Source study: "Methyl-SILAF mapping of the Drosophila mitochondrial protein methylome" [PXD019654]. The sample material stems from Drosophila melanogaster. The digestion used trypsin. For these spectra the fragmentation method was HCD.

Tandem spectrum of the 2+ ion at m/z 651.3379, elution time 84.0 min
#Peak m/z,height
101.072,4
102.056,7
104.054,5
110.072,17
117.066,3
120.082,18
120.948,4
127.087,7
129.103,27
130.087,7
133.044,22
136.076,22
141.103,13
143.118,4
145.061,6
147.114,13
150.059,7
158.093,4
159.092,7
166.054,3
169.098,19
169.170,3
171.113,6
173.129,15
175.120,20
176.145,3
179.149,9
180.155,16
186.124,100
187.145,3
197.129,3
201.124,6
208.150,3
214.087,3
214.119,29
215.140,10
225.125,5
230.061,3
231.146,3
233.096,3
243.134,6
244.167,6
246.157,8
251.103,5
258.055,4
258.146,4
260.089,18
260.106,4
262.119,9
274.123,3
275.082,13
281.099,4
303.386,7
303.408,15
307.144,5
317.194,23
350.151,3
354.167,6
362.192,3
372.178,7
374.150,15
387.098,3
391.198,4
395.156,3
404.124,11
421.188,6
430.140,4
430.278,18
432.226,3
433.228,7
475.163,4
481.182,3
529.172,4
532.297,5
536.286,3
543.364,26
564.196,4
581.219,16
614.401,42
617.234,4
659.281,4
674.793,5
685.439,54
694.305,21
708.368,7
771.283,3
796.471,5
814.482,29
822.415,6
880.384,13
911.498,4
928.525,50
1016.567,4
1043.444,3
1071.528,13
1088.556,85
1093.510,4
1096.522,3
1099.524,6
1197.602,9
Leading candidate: NVC[Carbamidomethyl]NEAALIAAR [almost certain, 99%]
Molecular formula: C53H92N18O18S
Backbone bonds with an ion: 10 of 11
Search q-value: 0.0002
Protein match: AFG3 like matrix AAA peptidase subunit 2, isoform A (Afg3l2, Q8T4G5)
Neutral mass: 1300.661 Da
Order not fixed by the main ion series: N1-V2
Labelled peaks: 102.056 E immonium, 133.044 C(cam) immonium, 158.093 y1-NH3, 175.120 y1, 186.124 a2, 214.119 b2, 246.157 y2, 260.106 internal VC[Carbamidomethyl], 275.082 internal C[Carbamidomethyl]N, 317.194 y3, 374.150 b3, 404.124 internal C[Carbamidomethyl]NE, 430.278 y4, 475.163 internal C[Carbamidomethyl]NEA, 543.364 y5, 614.401 y6, 617.234 b5, 685.439 y7, 796.471 y8-H2O, 814.482 y8, 911.498 y9-NH3, 928.525 y9, 1071.528 y10-NH3, 1088.556 y10